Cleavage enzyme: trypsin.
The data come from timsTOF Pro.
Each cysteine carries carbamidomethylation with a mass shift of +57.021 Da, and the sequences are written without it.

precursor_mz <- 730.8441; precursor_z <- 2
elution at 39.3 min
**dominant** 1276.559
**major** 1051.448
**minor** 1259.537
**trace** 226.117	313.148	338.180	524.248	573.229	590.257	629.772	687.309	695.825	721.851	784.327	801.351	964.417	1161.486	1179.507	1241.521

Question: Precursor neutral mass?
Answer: 1459.674 Da, where the mass equals 2 times (m/z − 1.00728).

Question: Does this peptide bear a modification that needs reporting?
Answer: Negative.

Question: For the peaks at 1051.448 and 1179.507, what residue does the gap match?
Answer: It works out to 128.059, which fits glutamine (Q) (residue mass 128.059).

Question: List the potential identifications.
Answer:
1. ALPQSYNYGEYR, firm

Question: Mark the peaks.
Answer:
y10: 1276.559
y8: 1051.448
y10-NH3: 1259.537
y6: 801.351
y10-H2O²⁺: 629.772
y7: 964.417
y9-H2O: 1161.486
y9: 1179.507
y5: 687.309
y4: 524.248
y9²⁺: 590.257
int PQS: 313.148
y2: 338.180
y6-NH3: 784.327
int PQ: 226.117

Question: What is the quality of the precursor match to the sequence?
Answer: The calculated m/z is 730.8439, so the error is +0.3 ppm.

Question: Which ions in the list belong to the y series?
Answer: y2, y4, y5, y6, y7, y8, y9 and y10.